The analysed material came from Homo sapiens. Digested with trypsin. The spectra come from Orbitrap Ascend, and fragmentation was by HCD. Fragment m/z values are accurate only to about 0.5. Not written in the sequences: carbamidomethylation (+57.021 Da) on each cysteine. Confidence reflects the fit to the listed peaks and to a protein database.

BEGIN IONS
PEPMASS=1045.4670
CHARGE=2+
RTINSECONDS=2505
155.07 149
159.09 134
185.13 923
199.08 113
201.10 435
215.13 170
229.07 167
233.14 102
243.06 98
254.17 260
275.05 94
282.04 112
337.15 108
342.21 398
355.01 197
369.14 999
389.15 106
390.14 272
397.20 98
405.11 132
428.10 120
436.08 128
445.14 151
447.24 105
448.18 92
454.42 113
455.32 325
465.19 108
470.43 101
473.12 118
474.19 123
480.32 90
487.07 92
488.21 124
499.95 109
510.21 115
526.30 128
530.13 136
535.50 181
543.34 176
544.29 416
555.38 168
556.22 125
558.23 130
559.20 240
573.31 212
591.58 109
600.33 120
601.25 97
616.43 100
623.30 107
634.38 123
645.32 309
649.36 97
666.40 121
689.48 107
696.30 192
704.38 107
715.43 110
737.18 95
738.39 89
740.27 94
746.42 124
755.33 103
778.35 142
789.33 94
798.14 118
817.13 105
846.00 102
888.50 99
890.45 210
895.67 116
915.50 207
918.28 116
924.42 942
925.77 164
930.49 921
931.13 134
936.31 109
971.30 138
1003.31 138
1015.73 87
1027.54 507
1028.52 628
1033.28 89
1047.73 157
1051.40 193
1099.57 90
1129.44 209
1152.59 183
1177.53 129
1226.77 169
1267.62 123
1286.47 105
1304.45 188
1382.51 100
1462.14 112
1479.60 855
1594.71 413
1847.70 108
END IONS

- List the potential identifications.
  IEPGVDPDDTYNETPYEK(+8) (confidence 99%)

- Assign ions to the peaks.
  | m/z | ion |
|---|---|
| 369.14 | a4 |
| 924.42 | y16++ |
| 1479.60 | y12 |
| 544.29 | y4 |
| 1594.71 | y13 |
| 645.32 | y5 |
| 1051.40 | y8 |
| 1152.59 | y9 |
| 215.13 | a2 |
| 155.07 | y1 |
| 526.30 | y4-H2O |
| 1267.62 | y10 |
| 634.38 | y10++ |
| 1847.70 | y16 |
| 447.24 | y3 |
| 1382.51 | y11 |
| 888.50 | y7 |
| 243.06 | b2 |
| 397.20 | b4 |
| 740.27 | y12++ |

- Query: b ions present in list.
  b2 and b4.

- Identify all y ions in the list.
  y1, y3, y4, y5, y7, y8, y9, y10, y11, y12, y13 and y16.

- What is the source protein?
  Aminopeptidase B (RNPEP, Q9H4A4), residues 399 to 416.

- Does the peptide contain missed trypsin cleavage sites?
  Zero missed sites.